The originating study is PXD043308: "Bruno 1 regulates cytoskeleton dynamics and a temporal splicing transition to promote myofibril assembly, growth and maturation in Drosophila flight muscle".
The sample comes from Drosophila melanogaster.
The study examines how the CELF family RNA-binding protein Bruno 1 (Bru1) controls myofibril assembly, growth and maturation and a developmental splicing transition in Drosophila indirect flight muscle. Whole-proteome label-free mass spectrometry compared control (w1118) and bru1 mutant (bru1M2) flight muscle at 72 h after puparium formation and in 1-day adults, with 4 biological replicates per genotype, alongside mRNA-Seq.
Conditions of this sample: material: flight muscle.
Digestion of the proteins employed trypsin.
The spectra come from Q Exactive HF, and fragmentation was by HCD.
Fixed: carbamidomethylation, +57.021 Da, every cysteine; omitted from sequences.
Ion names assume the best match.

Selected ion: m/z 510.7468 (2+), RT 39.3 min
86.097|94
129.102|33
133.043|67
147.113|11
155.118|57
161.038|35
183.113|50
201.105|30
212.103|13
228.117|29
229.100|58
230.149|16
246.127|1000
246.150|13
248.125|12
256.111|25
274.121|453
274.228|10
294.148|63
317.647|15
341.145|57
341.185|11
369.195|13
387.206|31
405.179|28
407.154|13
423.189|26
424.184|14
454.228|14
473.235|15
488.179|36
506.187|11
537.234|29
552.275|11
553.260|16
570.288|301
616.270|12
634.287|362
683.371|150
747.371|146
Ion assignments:
147.113 y1 +K
294.148 y2 +M[+15.9949]
423.189 y3 +E
537.234 y4 +N
634.287 y5 +P
317.647 y5++
747.371 y6 +I
274.121 b2 +CI
387.206 b3 +I
129.102 y1-H2O
230.149 y2-CH4SO
405.179 y3-H2O
473.235 y4-CH4SO
570.288 y5-CH4SO
683.371 y6-CH4SO
256.111 b2-H2O
369.195 b3-H2O
133.043 a1
246.127 a2
212.103 internal PN
341.145 internal PNE
454.228 internal IPNE
488.179 internal PNEM[+15.9949]
86.097 imm(L/I)
Best match: CIIPNEM[+15.9949]K
How sure: 99%
Modifications: oxidation on M7
Calculated monoisotopic mass: 1019.4780 Da
Precursor error: +1.0 ppm
Intensity explained: 89%
Bond coverage: 6 of 7
Observed mass: 1019.479 Da